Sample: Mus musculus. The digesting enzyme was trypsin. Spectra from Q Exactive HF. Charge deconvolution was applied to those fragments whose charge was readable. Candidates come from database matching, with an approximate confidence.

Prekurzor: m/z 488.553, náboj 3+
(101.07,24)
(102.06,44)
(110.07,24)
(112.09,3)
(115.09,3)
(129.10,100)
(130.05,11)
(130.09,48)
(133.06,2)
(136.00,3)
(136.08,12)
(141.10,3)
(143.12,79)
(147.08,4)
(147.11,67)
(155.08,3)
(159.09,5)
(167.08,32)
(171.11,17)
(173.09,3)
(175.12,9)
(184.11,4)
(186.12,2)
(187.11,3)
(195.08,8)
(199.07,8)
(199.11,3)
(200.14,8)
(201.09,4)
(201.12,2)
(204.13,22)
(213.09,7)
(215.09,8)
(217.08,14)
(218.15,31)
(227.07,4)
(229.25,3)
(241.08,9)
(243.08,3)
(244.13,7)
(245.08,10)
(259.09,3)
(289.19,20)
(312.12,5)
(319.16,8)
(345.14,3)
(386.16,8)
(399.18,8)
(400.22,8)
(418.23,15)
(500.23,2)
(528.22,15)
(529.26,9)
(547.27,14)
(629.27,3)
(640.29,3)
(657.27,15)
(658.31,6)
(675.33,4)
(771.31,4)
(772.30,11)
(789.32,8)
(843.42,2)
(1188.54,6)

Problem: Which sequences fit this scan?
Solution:
* QMREEDQEEAAK | 99%

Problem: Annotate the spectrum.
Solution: a(1) 101.07, imm E 102.06, imm R-NH3 112.09, y(1)-H2O 129.10, y(1)-NH3 130.09, y(1) 147.11, y(2)-H2O 200.14, y(2)-NH3 201.12, y(2) 218.15, b(2)-NH3 243.08, y(3) 289.19, b(6)-H2O++ 386.16, b(3)-NH3 399.18, y(4)-H2O 400.22, y(4) 418.23, b(4)-NH3 528.22, y(5)-H2O 529.26, y(5) 547.27, b(5)-NH3 657.27, y(6)-NH3 658.31, y(6) 675.33, b(6)-H2O 771.31, b(6)-NH3 772.30, b(6) 789.32

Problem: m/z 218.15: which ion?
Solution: m/z 218.15: y(2), the last 2 residues (AK), charge 1+.

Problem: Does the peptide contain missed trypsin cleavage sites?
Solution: Yes, 1: after R3.

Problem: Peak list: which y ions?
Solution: y1, y2, y3, y4, y5 and y6.

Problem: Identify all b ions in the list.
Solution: b6.